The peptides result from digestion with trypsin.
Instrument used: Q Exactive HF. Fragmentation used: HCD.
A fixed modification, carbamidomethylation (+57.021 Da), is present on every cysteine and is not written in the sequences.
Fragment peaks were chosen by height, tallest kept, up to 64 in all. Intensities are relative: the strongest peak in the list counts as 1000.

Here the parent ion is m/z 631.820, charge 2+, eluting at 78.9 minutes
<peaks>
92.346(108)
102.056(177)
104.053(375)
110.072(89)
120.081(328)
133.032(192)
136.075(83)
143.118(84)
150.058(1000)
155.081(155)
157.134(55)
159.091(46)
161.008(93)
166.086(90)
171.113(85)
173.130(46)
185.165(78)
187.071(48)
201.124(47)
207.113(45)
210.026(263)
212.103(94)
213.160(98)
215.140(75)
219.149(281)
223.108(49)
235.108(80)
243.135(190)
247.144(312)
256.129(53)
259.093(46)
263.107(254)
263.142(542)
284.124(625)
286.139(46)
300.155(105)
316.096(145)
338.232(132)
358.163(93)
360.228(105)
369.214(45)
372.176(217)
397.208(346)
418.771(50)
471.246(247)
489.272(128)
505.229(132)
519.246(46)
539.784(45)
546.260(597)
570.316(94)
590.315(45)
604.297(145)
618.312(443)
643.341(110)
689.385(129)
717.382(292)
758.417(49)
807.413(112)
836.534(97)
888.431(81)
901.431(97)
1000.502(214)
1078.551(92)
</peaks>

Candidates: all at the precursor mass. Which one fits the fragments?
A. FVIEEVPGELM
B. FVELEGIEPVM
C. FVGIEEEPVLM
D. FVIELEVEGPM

Candidate A: FVIEEVPGELM. For the b and y ions, the match counts are 9 for A, 4 for B, 5 for C and 4 for D.

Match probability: 99%
Annotated peaks: y1+ 150.06, y2+ 263.14, y5+ 546.26, b2+ 247.14, b3+ 360.23, b4+ 489.27, b5+ 618.31, b6+ 717.38, b9+ 1000.50, a2+ 219.15, a5+ 590.32, a6+ 689.39, internal PG 155.08, internal VI-CO 185.17, internal GE 187.07, internal VI 213.16, internal IE-CO 215.14, internal IE 243.14, internal EE 259.09, internal PGE 284.12, internal GEL 300.16, internal EEV 358.16, internal IEE 372.18, internal PGEL 397.21, internal VIEE 471.25, imm(E) 102.06, imm(M) 104.05, imm(F) 120.08